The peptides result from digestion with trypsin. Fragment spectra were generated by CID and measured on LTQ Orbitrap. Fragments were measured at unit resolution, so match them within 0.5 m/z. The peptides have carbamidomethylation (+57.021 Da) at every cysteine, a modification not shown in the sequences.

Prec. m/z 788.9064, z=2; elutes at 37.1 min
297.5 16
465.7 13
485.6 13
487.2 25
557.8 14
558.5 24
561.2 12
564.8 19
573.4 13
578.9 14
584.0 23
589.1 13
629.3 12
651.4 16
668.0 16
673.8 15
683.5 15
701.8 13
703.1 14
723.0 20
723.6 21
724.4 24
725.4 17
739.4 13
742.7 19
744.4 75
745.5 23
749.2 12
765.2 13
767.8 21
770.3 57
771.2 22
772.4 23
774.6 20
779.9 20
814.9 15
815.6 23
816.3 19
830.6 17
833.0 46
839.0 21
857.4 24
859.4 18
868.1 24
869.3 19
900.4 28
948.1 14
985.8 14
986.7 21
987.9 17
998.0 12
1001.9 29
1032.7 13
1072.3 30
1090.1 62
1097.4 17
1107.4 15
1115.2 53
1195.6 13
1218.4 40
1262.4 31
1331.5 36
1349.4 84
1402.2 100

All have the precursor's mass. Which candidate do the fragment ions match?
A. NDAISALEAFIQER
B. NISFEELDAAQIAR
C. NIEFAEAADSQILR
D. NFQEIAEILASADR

B

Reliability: very strong, 99%
Fragment matches:
y4: 487.2
y10^2 or y5: 558.5
y6: 629.3
b6-NH3: 703.1
y7: 744.4
y7 isotope: 745.5
parent-H2O^2: 779.9
b7-NH3: 816.3
b7: 833.0
y8: 857.4
b8: 948.1
b10-H2O: 1072.3
b10: 1090.1
y10-H2O: 1097.4
y10: 1115.2
b11: 1218.4
y11: 1262.4
b12: 1331.5
y12: 1349.4